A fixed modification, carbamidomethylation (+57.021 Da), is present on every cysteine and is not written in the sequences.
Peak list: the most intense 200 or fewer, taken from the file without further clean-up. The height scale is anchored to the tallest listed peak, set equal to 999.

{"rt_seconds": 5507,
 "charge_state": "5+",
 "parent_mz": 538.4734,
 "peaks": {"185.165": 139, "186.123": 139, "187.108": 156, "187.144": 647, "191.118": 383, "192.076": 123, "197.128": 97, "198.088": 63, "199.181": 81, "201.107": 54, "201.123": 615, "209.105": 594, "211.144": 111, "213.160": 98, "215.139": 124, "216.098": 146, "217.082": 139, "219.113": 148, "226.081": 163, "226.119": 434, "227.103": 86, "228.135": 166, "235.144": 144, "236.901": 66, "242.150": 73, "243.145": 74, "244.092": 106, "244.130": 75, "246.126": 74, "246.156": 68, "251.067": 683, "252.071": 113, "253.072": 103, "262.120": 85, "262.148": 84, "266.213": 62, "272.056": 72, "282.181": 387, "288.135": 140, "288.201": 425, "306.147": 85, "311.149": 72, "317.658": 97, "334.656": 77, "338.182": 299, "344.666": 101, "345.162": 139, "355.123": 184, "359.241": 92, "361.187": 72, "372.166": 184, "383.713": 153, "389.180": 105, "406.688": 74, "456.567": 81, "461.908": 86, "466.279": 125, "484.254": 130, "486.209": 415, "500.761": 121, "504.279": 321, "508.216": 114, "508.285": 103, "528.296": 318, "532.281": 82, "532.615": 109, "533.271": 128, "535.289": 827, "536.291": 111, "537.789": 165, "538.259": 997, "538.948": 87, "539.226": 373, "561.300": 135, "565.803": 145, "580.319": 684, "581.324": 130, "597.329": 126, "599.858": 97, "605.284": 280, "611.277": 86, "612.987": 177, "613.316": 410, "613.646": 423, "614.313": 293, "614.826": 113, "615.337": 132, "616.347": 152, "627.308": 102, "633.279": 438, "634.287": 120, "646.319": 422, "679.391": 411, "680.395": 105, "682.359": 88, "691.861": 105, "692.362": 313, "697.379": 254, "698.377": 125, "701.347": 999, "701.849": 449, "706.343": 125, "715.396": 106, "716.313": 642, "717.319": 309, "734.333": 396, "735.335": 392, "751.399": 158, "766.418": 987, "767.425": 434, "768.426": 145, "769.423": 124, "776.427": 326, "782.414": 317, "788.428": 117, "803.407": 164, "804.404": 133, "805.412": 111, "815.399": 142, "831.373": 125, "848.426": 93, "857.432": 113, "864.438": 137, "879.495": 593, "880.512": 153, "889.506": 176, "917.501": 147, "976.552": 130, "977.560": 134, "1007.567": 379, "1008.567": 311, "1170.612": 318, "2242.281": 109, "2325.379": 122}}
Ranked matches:
* AHYGGFTVQNEANKYQISVNKYR with an M+1 precursor [0.55]
* AHYGGFTVQN[+0.9840]EANKYQISVNKYR [0.25]
* AHYGGFTVQNEAN[+0.9840]KYQISVNKYR [0.10]
Protein: Fibrinogen beta chain (FGB, P02675) | Location: 354-376 | Taxon: Homo sapiens
Fragment matches (best match):
209.105 b2
262.120 int(GGF)
288.135 int(GFT-H2O)
306.147 int(GFT)
338.182 y2
372.166 b3
383.713 y6++
466.279 y3
486.209 b5
504.279 y8++
580.319 y4
581.324 y4 M+1
605.284 a6
633.279 b6
634.287 b6 M+1
679.391 y5
680.395 y5 M+1
716.313 b7-H2O
717.319 b7-H2O M+1
734.333 b7
735.335 b7 M+1
766.418 y6
767.425 y6 M+1
768.426 y6 M+2
769.423 y6 M+3
815.399 b8-H2O
879.495 y7
1007.567 y8
1008.567 y8 M+1
1170.612 y9

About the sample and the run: Origin (species): Homo sapiens. Sample conditions: material: colon mucosa biopsy; clinical group: rheumatoid arthritis, gastrointestinal healthy; method: label-free LC-MS/MS, Q Exactive Plus, positive DDA. Proteins were proteolysed with trypsin. Method used for fragmentation: HCD.